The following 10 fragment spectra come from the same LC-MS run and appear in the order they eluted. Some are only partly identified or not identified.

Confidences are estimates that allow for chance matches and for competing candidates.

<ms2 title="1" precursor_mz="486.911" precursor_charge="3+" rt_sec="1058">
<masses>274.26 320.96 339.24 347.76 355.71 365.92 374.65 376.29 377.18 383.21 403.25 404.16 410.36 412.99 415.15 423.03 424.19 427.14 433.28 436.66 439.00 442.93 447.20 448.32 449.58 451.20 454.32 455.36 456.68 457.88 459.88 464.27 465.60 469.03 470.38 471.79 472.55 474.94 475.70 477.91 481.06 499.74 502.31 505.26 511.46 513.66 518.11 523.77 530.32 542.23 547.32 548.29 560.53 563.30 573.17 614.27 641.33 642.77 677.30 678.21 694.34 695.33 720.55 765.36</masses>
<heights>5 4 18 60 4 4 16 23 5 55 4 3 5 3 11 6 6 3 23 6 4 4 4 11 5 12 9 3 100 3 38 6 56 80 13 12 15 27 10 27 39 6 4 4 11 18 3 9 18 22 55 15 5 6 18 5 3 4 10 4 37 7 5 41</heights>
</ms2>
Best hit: (+229.16)-DAM(+15.99)MAM(+15.99)NGK(+229.16) (confidence 0.95)
Peaks accounted for: 347.76: b4++ or y4++, 376.29: y1, 377.18: y1 13C, 383.21: y5++ or b5++, 433.28: y2, 456.68: b6++, 481.06: prec-H2O+++, 513.66: b7++, 530.32: y3-NH3, 542.23: b8++, 547.32: y3, 548.29: y3 13C, 563.30: b3, 677.30: y4-NH3, 678.21: y4-NH3 13C, 694.34: y4 or b4, 765.36: y5 or b5

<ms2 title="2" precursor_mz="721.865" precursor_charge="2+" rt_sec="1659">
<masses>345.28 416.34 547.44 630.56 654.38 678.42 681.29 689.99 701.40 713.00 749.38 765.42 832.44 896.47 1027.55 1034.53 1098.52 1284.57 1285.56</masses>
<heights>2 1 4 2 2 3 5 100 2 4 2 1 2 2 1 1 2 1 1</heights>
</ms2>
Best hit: (+229.16)-DAMMAM(+15.99)NGK(+229.16) (confidence 0.35) / (+229.16)-DAMM(+15.99)AMNGK(+229.16) (confidence 0.30) / (+229.16)-DAM(+15.99)MAMNGK(+229.16) (confidence 0.25)
Same sequence; the site is what is uncertain.
Peaks accounted for, taking the likeliest candidate: 345.28: b1, 678.42: b4, 713.00: prec-H2O++, 749.38: b5

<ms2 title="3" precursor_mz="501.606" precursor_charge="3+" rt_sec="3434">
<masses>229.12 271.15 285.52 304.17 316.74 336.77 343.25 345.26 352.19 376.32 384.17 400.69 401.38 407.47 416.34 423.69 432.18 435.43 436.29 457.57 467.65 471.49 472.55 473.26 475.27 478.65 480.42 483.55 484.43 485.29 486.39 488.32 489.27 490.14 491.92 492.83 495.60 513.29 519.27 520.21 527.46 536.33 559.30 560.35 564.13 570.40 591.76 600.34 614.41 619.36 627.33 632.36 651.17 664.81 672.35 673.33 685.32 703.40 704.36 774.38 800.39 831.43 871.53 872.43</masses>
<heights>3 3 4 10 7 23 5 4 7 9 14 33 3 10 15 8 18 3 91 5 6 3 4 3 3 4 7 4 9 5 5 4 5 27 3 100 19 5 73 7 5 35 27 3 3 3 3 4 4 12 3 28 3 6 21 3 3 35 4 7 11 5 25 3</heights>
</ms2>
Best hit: (+229.16)-EEALQALSQER (confidence 0.99)
Peaks accounted for: 304.17: y2, 316.74: y5++, 336.77: b4++, 352.19: y6++, 400.69: b5++, 407.47: y7-H2O++, 416.34: y7++, 432.18: y3, 436.29: b6++, 488.32: b2, 492.83: b7++, 495.60: prec-H2O+++, 519.27: y4, 520.21: y4 13C, 536.33: b8++, 559.30: b3, 560.35: b3 13C, 600.34: b9++, 632.36: y5, 672.35: b4, 673.33: b4 13C, 703.40: y6, 704.36: y6 13C, 800.39: b5, 831.43: y7, 871.53: b6, 872.43: b6 13C

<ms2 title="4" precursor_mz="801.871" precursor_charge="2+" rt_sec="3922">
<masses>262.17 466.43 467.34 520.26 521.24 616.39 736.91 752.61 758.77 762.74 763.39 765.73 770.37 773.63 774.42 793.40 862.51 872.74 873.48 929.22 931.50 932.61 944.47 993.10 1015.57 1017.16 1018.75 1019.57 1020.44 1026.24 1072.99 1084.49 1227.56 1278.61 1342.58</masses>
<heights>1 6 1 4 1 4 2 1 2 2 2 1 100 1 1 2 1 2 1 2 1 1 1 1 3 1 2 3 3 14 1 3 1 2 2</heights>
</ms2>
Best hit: (+229.16)-M(+15.99)WYELDEESR (confidence 0.60)
Peaks accounted for: 262.17: y2, 520.26: y4, 521.24: y4 13C

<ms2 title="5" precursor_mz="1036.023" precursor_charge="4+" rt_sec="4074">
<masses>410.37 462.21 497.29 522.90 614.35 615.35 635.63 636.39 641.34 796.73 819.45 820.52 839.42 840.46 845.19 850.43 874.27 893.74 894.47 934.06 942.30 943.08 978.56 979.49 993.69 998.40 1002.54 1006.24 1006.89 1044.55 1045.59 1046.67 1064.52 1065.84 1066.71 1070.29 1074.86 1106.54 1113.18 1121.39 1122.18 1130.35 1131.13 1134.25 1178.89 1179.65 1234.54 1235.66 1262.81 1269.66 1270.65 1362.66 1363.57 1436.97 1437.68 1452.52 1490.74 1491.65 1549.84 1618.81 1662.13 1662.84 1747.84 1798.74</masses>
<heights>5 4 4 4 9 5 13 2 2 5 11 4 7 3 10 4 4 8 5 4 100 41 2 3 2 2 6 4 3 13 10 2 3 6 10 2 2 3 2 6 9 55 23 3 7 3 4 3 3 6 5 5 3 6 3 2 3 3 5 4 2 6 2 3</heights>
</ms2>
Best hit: (+229.16)-MTPSGFQQQQQQQQQQQPPPPPQPQPQPPQPQPR (confidence 0.99)
Peaks accounted for: 410.37: y7++, 462.21: b2, 497.29: y4, 522.90: y9++, 635.63: y11++, 819.45: y7, 820.52: y7 13C, 845.19: y15++, 850.43: b6, 942.30: y17++, 978.56: b7, 1006.24: y18++, 1044.55: y9, 1045.59: y9 13C, 1070.29: y19++, 1106.54: b8, 1130.35: b17++, 1134.25: y20++, 1234.54: b9, 1235.66: b9 13C, 1269.66: y11, 1270.65: y11 13C, 1362.66: b10, 1363.57: b10 13C, 1490.74: b11, 1491.65: b11 13C, 1618.81: b12

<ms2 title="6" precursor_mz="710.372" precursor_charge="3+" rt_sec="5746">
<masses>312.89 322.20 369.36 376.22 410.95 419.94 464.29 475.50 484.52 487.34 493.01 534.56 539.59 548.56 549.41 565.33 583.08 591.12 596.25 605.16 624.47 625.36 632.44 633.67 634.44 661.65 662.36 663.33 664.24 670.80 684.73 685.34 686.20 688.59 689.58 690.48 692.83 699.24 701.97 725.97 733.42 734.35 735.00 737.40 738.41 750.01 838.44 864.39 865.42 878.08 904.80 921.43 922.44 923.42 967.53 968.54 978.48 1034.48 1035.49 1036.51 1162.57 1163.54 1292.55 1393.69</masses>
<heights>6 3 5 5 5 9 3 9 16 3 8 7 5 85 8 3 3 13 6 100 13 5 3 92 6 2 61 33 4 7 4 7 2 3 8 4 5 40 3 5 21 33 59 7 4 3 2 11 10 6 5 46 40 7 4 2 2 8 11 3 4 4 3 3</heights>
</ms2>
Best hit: (+229.16)-VSAHITEQLGMAPGGEFR (confidence 0.99)
Peaks accounted for: 312.89: b4++, 322.20: y2, 369.36: b5++, 419.94: b6++, 475.50: b7-H2O++, 484.52: b7++, 487.34: b3, 548.56: b8++ or y15+++, 565.33: y5, 605.16: b9++, 624.47: b4 or b10-H2O++, 633.67: b10++, 662.36: y6, 663.33: y6 13C, 699.24: b11++, 733.42: y7, 734.35: b12++, 737.40: b5, 738.41: b5 13C, 838.44: b6, 864.39: y8, 921.43: y9, 967.53: b7, 968.54: b7 13C, 1034.48: y10, 1162.57: y11

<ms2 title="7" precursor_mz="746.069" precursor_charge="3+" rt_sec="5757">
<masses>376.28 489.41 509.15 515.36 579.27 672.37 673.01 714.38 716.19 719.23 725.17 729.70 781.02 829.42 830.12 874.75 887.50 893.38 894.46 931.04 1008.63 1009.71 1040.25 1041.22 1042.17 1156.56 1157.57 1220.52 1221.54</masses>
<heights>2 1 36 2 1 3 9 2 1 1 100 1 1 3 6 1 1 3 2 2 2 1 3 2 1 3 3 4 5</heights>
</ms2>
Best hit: (+229.16)-M(+15.99)SDAAGDIVDIREEIK(+229.16) (confidence 0.90)
Peaks accounted for: 376.28: y1, 489.41: y2, 509.15: y6++, 579.27: b3, 672.37: y9++, 829.42: y13++, 893.38: b7, 1220.52: b10

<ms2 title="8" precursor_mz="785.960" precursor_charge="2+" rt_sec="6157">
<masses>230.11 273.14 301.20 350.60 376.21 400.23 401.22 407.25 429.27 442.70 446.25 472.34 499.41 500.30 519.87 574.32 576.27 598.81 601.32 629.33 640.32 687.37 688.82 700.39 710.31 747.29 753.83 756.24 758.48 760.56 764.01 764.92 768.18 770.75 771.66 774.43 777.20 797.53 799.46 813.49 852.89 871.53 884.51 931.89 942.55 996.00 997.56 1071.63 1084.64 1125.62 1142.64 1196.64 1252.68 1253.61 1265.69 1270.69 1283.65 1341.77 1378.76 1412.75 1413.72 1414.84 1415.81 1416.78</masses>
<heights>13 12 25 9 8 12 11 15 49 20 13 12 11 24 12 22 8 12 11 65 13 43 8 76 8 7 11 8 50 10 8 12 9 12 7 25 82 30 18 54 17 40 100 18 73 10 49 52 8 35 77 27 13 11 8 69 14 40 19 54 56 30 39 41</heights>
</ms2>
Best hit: (+229.16)-AQAEALALQASLR (confidence 0.99)
Peaks accounted for: 273.14: a1, 301.20: b1, 429.27: b2, 446.25: y4, 472.34: a3, 500.30: b3, 574.32: y5, 601.32: a4, 629.33: b4, 687.37: y6, 700.39: b5, 758.48: y7, 777.20: prec-H2O++, 813.49: b6, 871.53: y8, 884.51: b7, 942.55: y9, 997.56: b8, 1071.63: y10, 1125.62: b9, 1142.64: y11, 1196.64: b10, 1252.68: y12-H2O, 1253.61: y12-H2O 13C, 1265.69: b11-H2O, 1270.69: y12, 1283.65: b11, 1378.76: b12-H2O

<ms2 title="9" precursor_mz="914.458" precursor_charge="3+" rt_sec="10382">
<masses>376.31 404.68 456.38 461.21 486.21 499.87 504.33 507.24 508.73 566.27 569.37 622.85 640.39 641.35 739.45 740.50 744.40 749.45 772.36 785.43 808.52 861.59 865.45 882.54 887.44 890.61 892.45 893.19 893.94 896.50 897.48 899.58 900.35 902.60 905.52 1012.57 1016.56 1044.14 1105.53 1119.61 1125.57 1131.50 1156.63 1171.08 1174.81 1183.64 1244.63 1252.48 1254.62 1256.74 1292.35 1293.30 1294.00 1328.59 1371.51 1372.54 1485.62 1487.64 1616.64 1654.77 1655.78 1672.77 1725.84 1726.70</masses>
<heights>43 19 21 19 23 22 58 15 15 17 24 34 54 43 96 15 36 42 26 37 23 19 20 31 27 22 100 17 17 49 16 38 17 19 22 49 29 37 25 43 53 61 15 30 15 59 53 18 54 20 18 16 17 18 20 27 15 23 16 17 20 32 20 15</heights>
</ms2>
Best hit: (+229.16)-GNPAAVC(+57.02)LLENELDEDMHQK(+229.16) (confidence 0.99)
Peaks accounted for: 376.31: y1, 504.33: y2, 508.73: y6++, 566.27: y7++, 569.37: b4, 622.85: y8++, 640.39: b5, 739.45: b6, 740.50: b6 13C, 744.40: y10++, 749.45: b12++, 772.36: y4, 865.45: y12++, 887.44: y5, 899.58: b7, 1012.57: b8, 1016.56: y6, 1119.61: b18++, 1125.57: b9, 1131.50: y7, 1171.08: y18++, 1183.64: b19++, 1244.63: y8, 1254.62: b10, 1487.64: y10, 1616.64: y11, 1725.84: b14, 1726.70: b14 13C

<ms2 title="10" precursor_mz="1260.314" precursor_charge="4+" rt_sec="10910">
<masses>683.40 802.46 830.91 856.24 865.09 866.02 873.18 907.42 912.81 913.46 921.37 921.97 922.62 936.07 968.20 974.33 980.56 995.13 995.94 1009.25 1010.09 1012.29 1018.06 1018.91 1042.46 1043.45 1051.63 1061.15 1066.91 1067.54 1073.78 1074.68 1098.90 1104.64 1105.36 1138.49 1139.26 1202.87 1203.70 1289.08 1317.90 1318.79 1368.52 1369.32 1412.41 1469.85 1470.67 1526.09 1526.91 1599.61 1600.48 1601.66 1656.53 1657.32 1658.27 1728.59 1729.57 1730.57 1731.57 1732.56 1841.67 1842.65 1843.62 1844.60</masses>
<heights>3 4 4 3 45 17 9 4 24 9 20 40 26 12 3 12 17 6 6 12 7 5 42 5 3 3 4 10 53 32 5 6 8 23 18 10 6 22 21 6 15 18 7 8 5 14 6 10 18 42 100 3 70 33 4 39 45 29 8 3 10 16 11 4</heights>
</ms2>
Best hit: (+229.16)-VPSISTETEEEEVK(+229.16)EEETETSDLFLPDDDDEDEDEYESR (confidence 0.90)
Peaks accounted for: 683.40: y5, 865.09: y14++, 921.37: y15++, 995.13: y16++, 1009.25: b14++, 1042.46: y8, 1051.63: y17++, 1073.78: b15++, 1138.49: b16++, 1202.87: b17++ or y20++, 1317.90: b19++ or y22++, 1368.52: b20++, 1526.09: b23++, 1599.61: b24++, 1728.59: y14, 1729.57: y14 13C, 1841.67: y15

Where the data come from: Biological source: Homo sapiens. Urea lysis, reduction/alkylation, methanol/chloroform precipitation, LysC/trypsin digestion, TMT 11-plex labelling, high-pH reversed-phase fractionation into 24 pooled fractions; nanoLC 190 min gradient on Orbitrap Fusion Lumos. Recorded for this sample: run type: fraction series; strain: Jurkat; material: cells; health: T-cell acute lymphoblastic leukemia cell line; time: 4 hours; tmt channels: vehicle (DMSO) x3, ALV1 1 µM, ALV2 1 µM; fraction: 3. The proteins had been digested by trypsin. Acquisition: CID on Orbitrap Fusion Lumos. Fragment tolerance: 0.5 m/z.